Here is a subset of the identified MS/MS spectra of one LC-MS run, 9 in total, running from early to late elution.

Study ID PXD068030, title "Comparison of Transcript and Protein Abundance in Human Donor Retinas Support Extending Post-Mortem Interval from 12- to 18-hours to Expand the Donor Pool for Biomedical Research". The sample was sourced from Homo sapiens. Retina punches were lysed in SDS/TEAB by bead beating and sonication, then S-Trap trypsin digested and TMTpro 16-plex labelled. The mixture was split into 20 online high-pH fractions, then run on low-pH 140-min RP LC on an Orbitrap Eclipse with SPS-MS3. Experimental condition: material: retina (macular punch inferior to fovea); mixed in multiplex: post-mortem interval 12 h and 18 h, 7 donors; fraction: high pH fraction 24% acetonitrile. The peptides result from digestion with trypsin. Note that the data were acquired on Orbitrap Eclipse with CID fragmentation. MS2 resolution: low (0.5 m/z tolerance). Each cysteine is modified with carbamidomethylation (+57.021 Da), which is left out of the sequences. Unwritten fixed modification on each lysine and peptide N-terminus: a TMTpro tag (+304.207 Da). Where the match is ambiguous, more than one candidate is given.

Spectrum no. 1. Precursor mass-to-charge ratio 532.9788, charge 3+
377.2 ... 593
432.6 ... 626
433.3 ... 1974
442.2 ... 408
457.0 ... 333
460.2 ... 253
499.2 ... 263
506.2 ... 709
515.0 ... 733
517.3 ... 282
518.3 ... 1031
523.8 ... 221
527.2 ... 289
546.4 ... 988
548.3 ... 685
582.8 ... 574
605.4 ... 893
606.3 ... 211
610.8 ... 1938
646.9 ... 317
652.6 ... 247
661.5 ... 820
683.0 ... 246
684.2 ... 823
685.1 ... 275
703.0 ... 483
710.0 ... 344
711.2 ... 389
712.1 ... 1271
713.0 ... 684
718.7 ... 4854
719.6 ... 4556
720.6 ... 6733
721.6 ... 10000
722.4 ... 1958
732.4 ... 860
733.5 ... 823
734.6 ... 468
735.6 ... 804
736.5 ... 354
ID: NLEAKEER (90%)
Formula: C56[13C]14H119N15[15N]4O22 | Matched intensity: 10% | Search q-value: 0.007 | Protein: Periplakin (PPL, O60437) | Location: 262-269 | Taxon: Homo sapiens | Observed mass: 1595.915 Da
Peak assignments:
433.3  y3
661.5  b3
732.4  b4
712.1  b7^2+

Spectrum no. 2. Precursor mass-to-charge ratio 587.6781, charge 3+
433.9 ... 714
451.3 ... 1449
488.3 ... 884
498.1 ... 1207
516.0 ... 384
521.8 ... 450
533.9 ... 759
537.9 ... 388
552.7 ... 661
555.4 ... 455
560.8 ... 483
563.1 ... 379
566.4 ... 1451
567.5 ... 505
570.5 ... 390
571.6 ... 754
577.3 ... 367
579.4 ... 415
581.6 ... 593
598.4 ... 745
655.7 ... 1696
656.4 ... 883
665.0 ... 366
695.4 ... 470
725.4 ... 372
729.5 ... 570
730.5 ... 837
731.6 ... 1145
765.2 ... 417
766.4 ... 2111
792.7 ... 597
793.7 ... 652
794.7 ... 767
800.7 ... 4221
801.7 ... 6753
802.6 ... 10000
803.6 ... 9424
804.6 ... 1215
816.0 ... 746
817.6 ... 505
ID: KEEAEDK (90%)
Formula: C58[13C]21H132N12[15N]6O25 | Matched intensity: 13% | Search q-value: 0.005 | Protein: Neurofilament heavy polypeptide (NEFH, P12036) | Location: 894-900 | Taxon: Homo sapiens | Observed mass: 1760.012 Da
Peak assignments:
451.3  y1
566.4  y2
695.4  y3
766.4  y4
655.7  b6^2+
567.5  y2 isotope

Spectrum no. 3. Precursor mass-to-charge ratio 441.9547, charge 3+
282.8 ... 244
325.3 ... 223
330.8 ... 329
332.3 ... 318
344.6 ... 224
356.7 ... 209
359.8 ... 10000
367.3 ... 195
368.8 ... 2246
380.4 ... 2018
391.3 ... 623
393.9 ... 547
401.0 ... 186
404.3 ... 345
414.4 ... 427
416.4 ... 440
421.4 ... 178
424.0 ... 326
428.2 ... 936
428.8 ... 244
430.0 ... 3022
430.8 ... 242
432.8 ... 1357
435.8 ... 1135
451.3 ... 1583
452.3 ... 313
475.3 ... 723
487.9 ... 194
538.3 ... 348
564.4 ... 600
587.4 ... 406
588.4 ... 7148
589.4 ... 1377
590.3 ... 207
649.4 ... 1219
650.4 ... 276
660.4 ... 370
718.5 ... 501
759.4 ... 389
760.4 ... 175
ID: ASTPVLK (85%) or AVLPTSK (5%)
Formula: C48[13C]14H108N10[15N]4O16 | Matched intensity: 7% | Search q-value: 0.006 | Protein: Transducin-like enhancer protein 1 (TLE1, Q04724) | Location: 310-316 | Taxon: Homo sapiens | Observed mass: 1322.842 Da
Peak assignments for the first candidate:
451.3  y1
428.2  b6-H2O^2+
452.3  y1 isotope

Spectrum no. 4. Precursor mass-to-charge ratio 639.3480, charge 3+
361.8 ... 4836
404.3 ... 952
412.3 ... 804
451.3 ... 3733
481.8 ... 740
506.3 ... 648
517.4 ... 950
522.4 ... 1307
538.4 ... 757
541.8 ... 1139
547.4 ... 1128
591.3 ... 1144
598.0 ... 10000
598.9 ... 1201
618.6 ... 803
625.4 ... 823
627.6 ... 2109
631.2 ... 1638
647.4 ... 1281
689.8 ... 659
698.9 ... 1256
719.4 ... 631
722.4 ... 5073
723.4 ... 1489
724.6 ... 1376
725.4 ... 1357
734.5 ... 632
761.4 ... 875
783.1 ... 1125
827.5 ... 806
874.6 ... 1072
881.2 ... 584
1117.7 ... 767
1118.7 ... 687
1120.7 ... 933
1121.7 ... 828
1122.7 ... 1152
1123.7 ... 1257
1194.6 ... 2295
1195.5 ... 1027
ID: LEATQDMTPSSK (99%)
Formula: C69[13C]14H140N16[15N]4O28S | Matched intensity: 55% | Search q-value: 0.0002 | Protein: Microtubule-associated protein 2 (MAP2, P11137) | Location: 1072-1083 | Taxon: Homo sapiens | Observed mass: 1915.022 Da
Peak assignments:
451.3  y1
538.4  y2
625.4  y3
722.4  y4
361.8  y4^2+
412.3  y5^2+
719.4  b4
481.8  b6^2+
1194.6  b8
598.0  b8^2+
689.8  b10^2+
547.4  b2 or b7^2+
723.4  y4 isotope
1195.5  b8 isotope

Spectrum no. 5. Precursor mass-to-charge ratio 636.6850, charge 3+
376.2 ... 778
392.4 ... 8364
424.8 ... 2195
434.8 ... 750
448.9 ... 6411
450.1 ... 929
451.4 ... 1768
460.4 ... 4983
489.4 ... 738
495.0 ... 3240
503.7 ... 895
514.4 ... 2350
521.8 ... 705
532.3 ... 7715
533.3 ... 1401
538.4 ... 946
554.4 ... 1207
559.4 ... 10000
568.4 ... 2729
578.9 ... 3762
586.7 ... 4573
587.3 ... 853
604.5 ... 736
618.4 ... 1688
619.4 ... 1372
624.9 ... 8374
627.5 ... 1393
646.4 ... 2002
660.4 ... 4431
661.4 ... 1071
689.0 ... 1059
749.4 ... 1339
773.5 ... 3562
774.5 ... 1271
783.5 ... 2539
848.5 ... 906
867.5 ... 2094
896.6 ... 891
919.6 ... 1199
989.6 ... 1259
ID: SVEEVASEIQPFLR (99%)
Formula: C79[13C]7H139N19[15N]2O27 | Matched intensity: 61% | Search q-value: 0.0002 | Protein: Desmoplakin (DSP, P15924) | Location: 2000-2013 | Taxon: Homo sapiens | Observed mass: 1907.033 Da
Peak assignments:
532.3  y4
660.4  y5
773.5  y6
989.6  y8
392.4  b1
749.4  b4
848.5  b5
919.6  b6
503.7  b7^2+
568.4  b8^2+
624.9  b9^2+
689.0  b10^2+
867.5  b13^2+
514.4  y4-H2O
521.8  y9-H2O^2+
559.4  b8-H2O^2+
495.0  b7-H2O^2+ or y8^2+
533.3  y4 isotope
661.4  y5 isotope
774.5  y6 isotope

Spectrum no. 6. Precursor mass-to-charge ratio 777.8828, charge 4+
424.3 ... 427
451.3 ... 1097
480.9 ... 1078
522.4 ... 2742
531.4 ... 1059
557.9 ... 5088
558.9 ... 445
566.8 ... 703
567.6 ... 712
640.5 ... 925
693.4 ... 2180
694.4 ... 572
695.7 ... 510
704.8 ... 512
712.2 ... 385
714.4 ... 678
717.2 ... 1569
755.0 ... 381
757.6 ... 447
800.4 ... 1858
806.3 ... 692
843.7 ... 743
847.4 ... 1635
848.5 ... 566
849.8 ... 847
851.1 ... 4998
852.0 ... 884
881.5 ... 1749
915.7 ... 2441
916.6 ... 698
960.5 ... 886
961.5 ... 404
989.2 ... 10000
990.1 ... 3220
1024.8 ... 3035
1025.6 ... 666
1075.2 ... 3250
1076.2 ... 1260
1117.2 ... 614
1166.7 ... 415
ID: ICDPGLTAFEPEALGNLVEGM[Oxidation]DFHR (90%)
Formula: C130[13C]7H211N33[15N]2O43S2 | Matched intensity: 57% | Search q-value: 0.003 | Protein: Calcium/calmodulin-dependent protein kinase type II subunit delta (CAMK2D, Q13557) | Location: 372-396 | Taxon: Homo sapiens | Observed mass: 3107.502 Da
Peak assignments:
851.1  y15^2+
915.7  y16^2+
989.2  y17^2+
1024.8  y18^2+
1075.2  y19^2+
717.2  y19^3+
806.3  y22^3+
693.4  b3
847.4  b5
960.5  b6
480.9  b6^2+
531.4  b7^2+
640.5  b9^2+
694.4  b3 isotope
848.5  b5 isotope
961.5  b6 isotope

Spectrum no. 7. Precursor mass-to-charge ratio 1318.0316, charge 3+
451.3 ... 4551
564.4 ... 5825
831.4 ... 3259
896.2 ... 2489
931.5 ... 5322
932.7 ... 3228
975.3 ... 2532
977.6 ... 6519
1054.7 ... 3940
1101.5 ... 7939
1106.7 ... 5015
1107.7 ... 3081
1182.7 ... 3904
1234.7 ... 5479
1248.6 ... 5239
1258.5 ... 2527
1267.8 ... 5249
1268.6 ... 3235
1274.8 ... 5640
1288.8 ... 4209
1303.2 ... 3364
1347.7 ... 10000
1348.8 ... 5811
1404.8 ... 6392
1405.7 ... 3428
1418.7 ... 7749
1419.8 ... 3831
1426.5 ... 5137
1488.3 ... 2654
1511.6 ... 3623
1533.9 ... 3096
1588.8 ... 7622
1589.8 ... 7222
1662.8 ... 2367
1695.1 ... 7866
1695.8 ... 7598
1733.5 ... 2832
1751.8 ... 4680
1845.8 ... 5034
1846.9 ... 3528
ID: LAGGNDVGIFVAGIQEGTSAEQEGLQEGDQILK (99%)
Formula: C159[13C]14H281N41[15N]4O59 | Matched intensity: 84% | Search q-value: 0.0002 | Protein: Tight junction protein 2 (TJP2, Q9UDY2) | Location: 525-557 | Taxon: Homo sapiens | Observed mass: 3951.073 Da
Peak assignments:
451.3  y1
564.4  y2
977.6  y6
1106.7  y7
1234.7  y8
1404.8  y10
1533.9  y11
831.4  y12^2+
896.2  y13^2+
975.3  y15^2+
1182.7  y19^2+
1267.8  y21^2+
1426.5  y24^2+
1511.6  y26^2+
931.5  b7
1101.5  b9
1248.6  b10
1418.7  b12
1588.8  b14
1845.8  b16
1274.8  b23^2+
1488.3  b27^2+
1695.1  b31^2+
1751.8  b32^2+
1258.5  y21-H2O^2+
1303.2  b24^2+ or y22^2+
1347.7  b11 or y9
932.7  b7 isotope
1107.7  y7 isotope
1405.7  y10 isotope
1419.8  b12 isotope
1589.8  b14 isotope
1846.9  b16 isotope

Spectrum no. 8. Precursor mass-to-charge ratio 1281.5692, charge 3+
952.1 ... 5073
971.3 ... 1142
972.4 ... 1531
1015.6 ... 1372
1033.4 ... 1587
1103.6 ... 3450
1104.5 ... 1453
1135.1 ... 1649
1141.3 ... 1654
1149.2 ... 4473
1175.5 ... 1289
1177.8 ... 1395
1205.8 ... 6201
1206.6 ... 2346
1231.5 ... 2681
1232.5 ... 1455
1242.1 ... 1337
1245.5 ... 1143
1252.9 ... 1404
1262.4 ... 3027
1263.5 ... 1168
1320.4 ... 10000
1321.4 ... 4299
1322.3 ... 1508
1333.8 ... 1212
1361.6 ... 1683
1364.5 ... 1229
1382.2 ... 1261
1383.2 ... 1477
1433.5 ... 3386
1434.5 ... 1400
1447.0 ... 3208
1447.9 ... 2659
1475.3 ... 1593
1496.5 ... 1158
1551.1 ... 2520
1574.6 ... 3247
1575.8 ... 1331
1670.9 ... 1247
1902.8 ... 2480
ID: AGAPDEAVCGENVSQIYCALLGCMDDYTTDSR (90%)
Formula: C152[13C]7H249N41[15N]2O59S4 | Matched intensity: 67% | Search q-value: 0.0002 | Protein: Tubulin-specific chaperone D (TBCD, Q9BTW9) | Location: 833-864 | Taxon: Homo sapiens | Observed mass: 3841.686 Da
Peak assignments:
972.4  y8
1103.6  y9
1320.4  y11
1433.5  y12
971.3  y16^2+
1135.1  y19^2+
1015.6  b8
1175.5  b9
1361.6  b11
1574.6  b13
1902.8  b16
952.1  b16^2+
1033.4  b17^2+
1149.2  b19^2+
1205.8  b20^2+
1262.4  b21^2+
1551.1  b26^2+
1104.5  y9 isotope
1321.4  y11 isotope
1434.5  y12 isotope
1575.8  b13 isotope

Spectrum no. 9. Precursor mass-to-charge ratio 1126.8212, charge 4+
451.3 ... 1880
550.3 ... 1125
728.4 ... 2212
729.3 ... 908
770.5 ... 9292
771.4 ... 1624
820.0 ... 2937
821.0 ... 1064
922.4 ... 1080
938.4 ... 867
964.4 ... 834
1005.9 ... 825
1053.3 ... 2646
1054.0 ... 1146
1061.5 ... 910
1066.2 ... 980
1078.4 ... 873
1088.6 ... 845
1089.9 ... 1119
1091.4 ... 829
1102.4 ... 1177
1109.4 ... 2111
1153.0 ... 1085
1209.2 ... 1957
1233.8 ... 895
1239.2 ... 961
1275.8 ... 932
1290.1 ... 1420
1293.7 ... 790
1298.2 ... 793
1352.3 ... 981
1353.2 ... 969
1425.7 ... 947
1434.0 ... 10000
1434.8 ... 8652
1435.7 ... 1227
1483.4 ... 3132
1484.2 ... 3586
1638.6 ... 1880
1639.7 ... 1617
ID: EFFPLDESGNVVPSDTNILDTWAAM[Oxidation]EELVDEGLVK (90%)
Formula: C189[13C]14H313N41[15N]4O67S | Matched intensity: 58% | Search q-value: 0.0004 | Protein: Aldo-keto reductase family 1 member B1 (AKR1B1, P15121) | Location: 121-155 | Taxon: Homo sapiens | Observed mass: 4503.256 Da
Peak assignments:
451.3  y1
550.3  y2
964.4  y6
1434.8  y10
1005.9  y15^2+
1233.8  y19^2+
1434.0  y23^2+
1483.4  y24^2+
728.4  b3
938.4  b5
770.5  b11^2+
820.0  b12^2+
1298.2  b21^2+
729.3  b3 isotope
1435.7  y10 isotope